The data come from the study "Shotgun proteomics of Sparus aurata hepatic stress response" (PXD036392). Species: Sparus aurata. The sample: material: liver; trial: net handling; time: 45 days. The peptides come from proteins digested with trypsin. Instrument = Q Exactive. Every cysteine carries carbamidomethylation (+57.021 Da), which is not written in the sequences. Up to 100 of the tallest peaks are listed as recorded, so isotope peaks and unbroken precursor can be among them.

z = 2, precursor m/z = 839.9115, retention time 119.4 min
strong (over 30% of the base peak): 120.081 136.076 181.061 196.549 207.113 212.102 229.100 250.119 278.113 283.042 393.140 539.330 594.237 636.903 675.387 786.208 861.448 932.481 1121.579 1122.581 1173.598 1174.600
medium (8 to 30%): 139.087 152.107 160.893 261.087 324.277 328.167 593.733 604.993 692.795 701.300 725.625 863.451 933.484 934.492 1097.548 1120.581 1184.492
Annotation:
y11+	1173.598
b2+ +NY	278.113
b3+ +D	393.140
b2-NH3+	261.087
a2+	250.119
immonium Y	136.076
y11+ iso1	1174.600
Rank 1: NYDLPGDVLSEELSK
Conf.: 0.60
Alternative assignments: another sequence or form (prob. 0.40)
Measured neutral mass: 1677.808 Da